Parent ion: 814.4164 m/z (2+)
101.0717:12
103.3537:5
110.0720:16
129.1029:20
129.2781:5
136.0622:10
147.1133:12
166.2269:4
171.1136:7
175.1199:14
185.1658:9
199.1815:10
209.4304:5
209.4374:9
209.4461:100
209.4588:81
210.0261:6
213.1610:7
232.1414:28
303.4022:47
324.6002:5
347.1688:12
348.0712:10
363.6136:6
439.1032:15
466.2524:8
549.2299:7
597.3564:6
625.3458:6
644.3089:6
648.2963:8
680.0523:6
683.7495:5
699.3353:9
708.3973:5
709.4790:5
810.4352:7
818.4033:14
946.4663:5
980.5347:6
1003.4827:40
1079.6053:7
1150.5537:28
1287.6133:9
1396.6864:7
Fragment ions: 101.0717 (imm(Q)); 110.0720 (imm(H)); 175.1199 (y1); 185.1658 (a2); 213.1610 (b2); 232.1414 (y2); 347.1688 (y3); 549.2299 (y5); 597.3564 (a5); 625.3458 (b5); 644.3089 (y12++); 648.2963 (y6); 699.3353 (y13-H2O++); 810.4352 (b7); 818.4033 (y8); 946.4663 (y9); 980.5347 (b9); 1003.4827 (y10); 1079.6053 (b10); 1150.5537 (y11); 1287.6133 (y12); 1396.6864 (b13)
Leading candidate: IVQHFGQGIVSDDGR [99%]
PTMs: none | Molecular formula: C70H110N22O23 | Monoisotopic mass: 1626.8114 Da | Bonds covered: 11 of 14 | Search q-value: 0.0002 | Neutral mass: 1626.818 Da

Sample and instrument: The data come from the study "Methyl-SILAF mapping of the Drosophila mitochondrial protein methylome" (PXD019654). Source organism: Drosophila melanogaster. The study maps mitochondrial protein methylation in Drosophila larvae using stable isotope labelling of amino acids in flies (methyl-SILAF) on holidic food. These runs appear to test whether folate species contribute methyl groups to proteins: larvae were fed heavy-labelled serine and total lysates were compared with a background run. The sample was digested using trypsin. These are HCD spectra.